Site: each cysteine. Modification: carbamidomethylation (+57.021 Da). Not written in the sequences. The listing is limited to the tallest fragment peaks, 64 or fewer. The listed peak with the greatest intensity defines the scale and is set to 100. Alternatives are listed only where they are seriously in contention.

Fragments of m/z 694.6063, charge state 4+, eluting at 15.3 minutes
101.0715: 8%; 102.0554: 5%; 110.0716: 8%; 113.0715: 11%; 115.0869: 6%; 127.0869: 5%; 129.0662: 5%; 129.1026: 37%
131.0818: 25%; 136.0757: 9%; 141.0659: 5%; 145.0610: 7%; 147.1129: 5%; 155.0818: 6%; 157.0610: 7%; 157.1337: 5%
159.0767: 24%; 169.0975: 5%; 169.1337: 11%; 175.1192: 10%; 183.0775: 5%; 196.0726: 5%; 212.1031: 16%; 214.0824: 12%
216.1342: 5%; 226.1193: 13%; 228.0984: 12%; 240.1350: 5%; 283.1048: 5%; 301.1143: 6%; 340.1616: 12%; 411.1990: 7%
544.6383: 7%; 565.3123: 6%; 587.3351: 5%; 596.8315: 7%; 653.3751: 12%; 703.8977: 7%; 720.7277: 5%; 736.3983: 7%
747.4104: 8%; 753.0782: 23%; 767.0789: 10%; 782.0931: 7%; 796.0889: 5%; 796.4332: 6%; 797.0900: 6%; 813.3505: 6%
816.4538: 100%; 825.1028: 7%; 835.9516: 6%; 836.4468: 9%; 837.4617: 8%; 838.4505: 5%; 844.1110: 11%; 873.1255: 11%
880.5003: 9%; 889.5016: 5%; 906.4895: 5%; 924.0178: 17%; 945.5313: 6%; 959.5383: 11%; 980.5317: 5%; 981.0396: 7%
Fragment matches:
101.0715 Imm-Q
175.1192 y(1)
183.0775 b(2)-H2O
226.1193 PGA internal
340.1616 PNQ internal
411.1990 PNQA internal
544.6383 y(16)+++
587.3351 y(17)+++
596.8315 y(11)++
653.3751 y(6)
703.8977 y(13)++
720.7277 y(21)+++
753.0782 y(22)+++
782.0931 y(23)+++
816.4538 y(16)++
880.5003 y(17)++
889.5016 y(8)-NH3
924.0178 y(18)++
959.5383 y(19)++
Top hit: (+42.01)-ASSGSSPNQASKPGATLASQPRPPVQGR, fairly confident
Modified residues: acetylation on the N-terminus | Calculated mass: 2774.4060 Da | Explained intensity: 41% | Order not shown by the fragments: A1-S5, N8-Q9, P13-A15, T16-L17, A18-R22, P23-G27

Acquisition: Source organism: Homo sapiens. Protease used: trypsin. For these spectra the fragmentation method was HCD.